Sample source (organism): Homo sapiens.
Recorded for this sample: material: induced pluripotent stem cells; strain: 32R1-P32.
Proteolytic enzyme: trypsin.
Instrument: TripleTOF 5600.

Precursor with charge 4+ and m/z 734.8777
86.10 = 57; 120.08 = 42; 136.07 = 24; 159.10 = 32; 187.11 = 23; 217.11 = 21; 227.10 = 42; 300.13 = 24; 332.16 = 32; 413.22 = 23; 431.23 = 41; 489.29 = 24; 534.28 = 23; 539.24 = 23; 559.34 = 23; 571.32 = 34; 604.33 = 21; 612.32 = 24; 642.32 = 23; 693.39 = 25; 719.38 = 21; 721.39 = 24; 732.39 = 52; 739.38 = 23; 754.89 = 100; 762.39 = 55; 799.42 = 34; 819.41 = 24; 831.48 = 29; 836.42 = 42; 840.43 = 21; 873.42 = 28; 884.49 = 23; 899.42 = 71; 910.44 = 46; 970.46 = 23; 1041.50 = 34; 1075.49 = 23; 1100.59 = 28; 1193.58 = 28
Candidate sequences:
1. VQLLDYVISSFYPEIQAAHASDSVQR: 60%
Fragment ions: 899.42 y8, 970.46 y9, 1041.50 y10, 754.89 y14^2+, 836.42 y15^2+, 732.39 b6, 1100.59 b10-H2O, 86.10 imm. L/I, 120.08 imm. F, 136.07 imm. Y